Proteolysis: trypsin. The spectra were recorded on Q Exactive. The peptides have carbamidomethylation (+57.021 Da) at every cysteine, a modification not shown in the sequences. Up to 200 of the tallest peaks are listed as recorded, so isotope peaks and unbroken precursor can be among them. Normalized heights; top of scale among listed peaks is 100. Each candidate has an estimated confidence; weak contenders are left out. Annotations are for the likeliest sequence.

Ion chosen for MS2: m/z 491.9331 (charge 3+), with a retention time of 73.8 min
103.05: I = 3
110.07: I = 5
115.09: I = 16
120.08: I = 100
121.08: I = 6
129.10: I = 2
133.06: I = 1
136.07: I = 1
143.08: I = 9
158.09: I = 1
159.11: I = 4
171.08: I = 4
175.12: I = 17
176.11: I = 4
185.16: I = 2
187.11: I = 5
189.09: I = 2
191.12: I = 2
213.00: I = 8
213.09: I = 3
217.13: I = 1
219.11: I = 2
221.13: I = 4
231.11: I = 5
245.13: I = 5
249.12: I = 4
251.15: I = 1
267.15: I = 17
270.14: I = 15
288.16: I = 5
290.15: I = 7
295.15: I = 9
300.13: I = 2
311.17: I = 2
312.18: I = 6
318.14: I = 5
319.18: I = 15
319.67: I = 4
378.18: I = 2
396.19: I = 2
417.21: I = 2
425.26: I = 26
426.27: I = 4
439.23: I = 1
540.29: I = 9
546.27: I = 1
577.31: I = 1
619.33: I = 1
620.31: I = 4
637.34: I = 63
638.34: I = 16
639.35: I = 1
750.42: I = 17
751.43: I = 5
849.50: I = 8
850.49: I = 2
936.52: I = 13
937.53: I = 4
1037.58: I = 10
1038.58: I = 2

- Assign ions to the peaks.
  immonium F 120.08
y5 637.34
y3 425.26
y1 175.12
y6 750.42
a2 115.09
y5 M+1 638.34
TSV-H2O internal 270.14
y5++ 319.18
y8 936.52
y9 1037.58
y4 540.29
b2 143.08
y2-NH3 295.15
y7 849.50
b3 290.15
immonium F M+1 121.08
y2 312.18
TSV internal 288.16
y6 M+1 751.43
SV internal 187.11
immonium H 110.07
FT-H2O internal 231.11
SV-CO internal 159.11
y5++ M+1 319.67
y8 M+1 937.53
y5-NH3 620.31
y3 M+1 426.27
TS-H2O internal 171.08
FT-CO internal 221.13
FT internal 249.12
PD internal 213.09
y9 M+1 1038.58
y7 M+1 850.49
AF-CO internal 191.12
FFT-H2O internal 378.18
FFT internal 396.19
AF internal 219.11
TS internal 189.09
LH internal 251.15
y5 M+2 639.35
y1-NH3 158.09
y5-H2O 619.33

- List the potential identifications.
  AAFFTSVLPDLHR
Match confidence: very high

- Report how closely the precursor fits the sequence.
  Compared with the calculated m/z (491.9331), the error amounts to -0.1 ppm.

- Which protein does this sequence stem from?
  Uncharacterized protein (DPMN_099443, A0A9D4LFL3), residues 13 to 25.